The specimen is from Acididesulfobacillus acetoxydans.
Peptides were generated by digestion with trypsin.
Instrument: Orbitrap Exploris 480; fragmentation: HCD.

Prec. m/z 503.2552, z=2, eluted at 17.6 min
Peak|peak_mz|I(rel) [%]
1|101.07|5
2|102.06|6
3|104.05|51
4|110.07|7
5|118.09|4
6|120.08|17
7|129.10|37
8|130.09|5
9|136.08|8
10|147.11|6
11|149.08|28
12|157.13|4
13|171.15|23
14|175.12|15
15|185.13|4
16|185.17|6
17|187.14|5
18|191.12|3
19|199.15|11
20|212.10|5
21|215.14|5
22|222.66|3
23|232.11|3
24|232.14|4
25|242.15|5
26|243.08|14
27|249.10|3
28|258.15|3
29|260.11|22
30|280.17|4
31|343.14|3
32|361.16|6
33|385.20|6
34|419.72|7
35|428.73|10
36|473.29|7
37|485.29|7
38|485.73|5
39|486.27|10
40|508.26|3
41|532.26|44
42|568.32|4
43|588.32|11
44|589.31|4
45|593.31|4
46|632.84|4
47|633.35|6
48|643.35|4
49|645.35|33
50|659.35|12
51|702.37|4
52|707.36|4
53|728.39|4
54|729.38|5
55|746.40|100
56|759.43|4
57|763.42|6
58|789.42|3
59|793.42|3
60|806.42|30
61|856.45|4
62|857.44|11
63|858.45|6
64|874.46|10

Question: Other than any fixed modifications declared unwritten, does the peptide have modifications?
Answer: Yes - oxidation on H6.

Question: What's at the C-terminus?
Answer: Arginine (R)

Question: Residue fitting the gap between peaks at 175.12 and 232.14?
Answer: The gap equals 57.02 and corresponds to glycine (G), which has a residue mass of 57.02.

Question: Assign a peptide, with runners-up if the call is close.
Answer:
1. MQTIFH[Oxidation]GR 90%

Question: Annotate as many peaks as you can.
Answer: y1 = 175.12, y2 = 232.14, y3 = 385.20, y4 = 532.26, y5 = 645.35, y6 = 746.40, y7 = 874.46, b2 = 260.11, b3 = 361.16, y6-18 = 728.39, y7-18 = 856.45, y7-17 = 857.44, y7-18^2 = 428.73, b2-17 = 243.08, b3-18 = 343.14, a2 = 232.11, internal TI-28 = 187.14, internal TI = 215.14, Imm-Q = 101.07, Imm-M = 104.05, Imm-H = 110.07, Imm-F = 120.08